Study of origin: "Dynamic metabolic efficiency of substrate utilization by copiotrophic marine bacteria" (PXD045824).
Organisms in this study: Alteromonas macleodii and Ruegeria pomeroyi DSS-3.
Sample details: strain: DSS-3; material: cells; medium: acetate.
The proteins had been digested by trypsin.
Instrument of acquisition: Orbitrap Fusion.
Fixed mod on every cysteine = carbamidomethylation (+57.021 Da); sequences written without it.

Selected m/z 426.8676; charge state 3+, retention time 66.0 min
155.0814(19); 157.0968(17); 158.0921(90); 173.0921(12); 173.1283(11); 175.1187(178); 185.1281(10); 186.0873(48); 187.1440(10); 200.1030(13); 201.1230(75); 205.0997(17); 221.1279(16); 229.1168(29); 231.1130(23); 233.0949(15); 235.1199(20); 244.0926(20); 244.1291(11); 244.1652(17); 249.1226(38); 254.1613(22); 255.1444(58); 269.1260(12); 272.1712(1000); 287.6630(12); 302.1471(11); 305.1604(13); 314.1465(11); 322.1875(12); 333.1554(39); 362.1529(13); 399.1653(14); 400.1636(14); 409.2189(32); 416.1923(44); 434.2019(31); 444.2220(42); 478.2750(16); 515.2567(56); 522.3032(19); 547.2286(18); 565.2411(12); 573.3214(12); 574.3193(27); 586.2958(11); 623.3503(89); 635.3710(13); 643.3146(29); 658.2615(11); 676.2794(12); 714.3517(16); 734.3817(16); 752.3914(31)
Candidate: NAFTMAGAAGDPR (high)
PTMs: none
Matched intensity: 76%
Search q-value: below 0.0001
Protein match: Valine--tRNA ligase (valS, Q5LP30)
Position in protein: 144-156
Taxon: Ruegeria pomeroyi
Observed mass: 1277.581 Da
Order not shown by the fragments: N1-A2, G10-D11
Peak assignments: a2 at 158.0921, y1 at 175.1187, b2 at 186.0873, int AGA at 200.1030, int TM-CO at 205.0997, int FT-CO at 221.1279, int FT-H2O at 231.1130, int TM at 233.0949, int AGD at 244.0926, int FT at 249.1226, y2-H2O at 254.1613, y2-NH3 at 255.1444, y2 at 272.1712, a3 at 305.1604, b3 at 333.1554, b4-H2O at 416.1923, b4 at 434.2019, y4 at 444.2220, y5 at 515.2567, b5-H2O at 547.2286, b5 at 565.2411, y6 at 586.2958, y7 at 643.3146, b7-NH3 at 676.2794, y8 at 714.3517